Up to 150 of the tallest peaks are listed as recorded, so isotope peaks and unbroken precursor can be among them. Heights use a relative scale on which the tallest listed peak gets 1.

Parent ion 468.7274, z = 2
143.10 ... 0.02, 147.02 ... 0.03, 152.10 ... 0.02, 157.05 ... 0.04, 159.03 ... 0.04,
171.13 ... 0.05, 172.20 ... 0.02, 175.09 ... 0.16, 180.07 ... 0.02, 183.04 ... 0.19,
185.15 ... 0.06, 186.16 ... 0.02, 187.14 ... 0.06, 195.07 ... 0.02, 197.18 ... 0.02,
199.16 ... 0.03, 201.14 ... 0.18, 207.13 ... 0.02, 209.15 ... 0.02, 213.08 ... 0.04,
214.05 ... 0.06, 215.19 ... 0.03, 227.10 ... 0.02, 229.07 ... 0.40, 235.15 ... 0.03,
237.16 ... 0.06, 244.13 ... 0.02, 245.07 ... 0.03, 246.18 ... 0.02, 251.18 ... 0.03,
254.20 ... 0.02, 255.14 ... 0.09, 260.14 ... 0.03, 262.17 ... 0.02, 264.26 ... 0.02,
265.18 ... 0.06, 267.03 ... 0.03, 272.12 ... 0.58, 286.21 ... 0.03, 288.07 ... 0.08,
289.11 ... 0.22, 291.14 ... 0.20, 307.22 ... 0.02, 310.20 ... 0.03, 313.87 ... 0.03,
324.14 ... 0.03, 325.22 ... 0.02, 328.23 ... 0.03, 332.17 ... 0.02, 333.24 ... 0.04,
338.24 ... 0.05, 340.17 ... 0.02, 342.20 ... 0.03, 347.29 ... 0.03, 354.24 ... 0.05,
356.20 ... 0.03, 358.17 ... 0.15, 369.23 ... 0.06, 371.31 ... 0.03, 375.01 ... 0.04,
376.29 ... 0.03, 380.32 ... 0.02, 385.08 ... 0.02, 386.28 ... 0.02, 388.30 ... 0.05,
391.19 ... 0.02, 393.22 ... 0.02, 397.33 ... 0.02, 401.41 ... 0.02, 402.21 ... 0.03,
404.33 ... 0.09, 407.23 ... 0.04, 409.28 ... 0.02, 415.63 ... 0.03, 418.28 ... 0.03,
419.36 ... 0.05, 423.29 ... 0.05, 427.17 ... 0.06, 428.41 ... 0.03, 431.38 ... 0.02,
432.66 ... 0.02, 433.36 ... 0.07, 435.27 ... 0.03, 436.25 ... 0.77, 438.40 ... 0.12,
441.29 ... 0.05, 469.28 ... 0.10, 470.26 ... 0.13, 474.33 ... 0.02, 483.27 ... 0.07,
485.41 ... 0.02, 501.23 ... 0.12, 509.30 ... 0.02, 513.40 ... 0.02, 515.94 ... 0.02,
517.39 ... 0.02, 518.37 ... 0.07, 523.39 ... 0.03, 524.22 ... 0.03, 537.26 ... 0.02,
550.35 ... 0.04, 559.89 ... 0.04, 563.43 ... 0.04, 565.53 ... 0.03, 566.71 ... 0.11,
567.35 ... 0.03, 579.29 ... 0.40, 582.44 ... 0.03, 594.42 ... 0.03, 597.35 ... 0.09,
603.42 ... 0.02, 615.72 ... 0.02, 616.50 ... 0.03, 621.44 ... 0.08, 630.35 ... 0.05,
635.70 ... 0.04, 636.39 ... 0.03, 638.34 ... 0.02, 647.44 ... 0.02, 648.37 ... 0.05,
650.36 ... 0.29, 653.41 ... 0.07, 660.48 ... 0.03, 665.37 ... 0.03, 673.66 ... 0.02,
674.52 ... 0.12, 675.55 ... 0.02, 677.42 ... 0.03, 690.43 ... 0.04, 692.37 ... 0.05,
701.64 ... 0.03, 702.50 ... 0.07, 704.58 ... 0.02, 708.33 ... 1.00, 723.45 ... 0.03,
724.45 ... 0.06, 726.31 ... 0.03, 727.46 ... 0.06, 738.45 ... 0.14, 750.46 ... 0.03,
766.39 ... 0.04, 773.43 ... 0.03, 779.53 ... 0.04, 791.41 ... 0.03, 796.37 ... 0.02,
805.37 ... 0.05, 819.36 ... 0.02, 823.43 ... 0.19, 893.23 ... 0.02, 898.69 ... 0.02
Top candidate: LDEE[+14.0157]FNR
Probability correct: 90%
Mods: methylation on E4 | Elemental formula: C40H61N11O15 | Error: +5.7 ppm | Residues the ladder does not order: none
Identified fragments: 708.33 y5, 436.25 y3, 272.12 y2-NH3, 229.07 b2, 579.29 y4, 289.11 y2, 823.43 y6, 201.14 a2, 175.09 y1, 358.17 b3, 501.23 b4, 805.37 y6-H2O, 648.37 b5, 340.17 b3-H2O

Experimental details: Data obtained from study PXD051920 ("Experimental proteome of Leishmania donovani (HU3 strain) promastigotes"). The sample derives from Leishmania donovani. Deep proteome profiling of Leishmania donovani HU3 promastigotes used for proteogenomic re-annotation of the genome, including new protein-coding genes, N-terminal extensions and post-translational modifications. A single cultured sample was digested by different procedures (S-Trap or in-gel, trypsin or chymotrypsin) and analysed by LC-MS/MS; there are no experimental groups. Conditions of this sample: strain: HU3; material: promastigote cells; time: mid-logarithmic growth phase; medium: RPMI with 10% fetal bovine serum and hemin. Protein cleavage by trypsin. Acquisition instrument: LTQ Orbitrap Velos. Expect fragment mass errors of up to 0.5 m/z.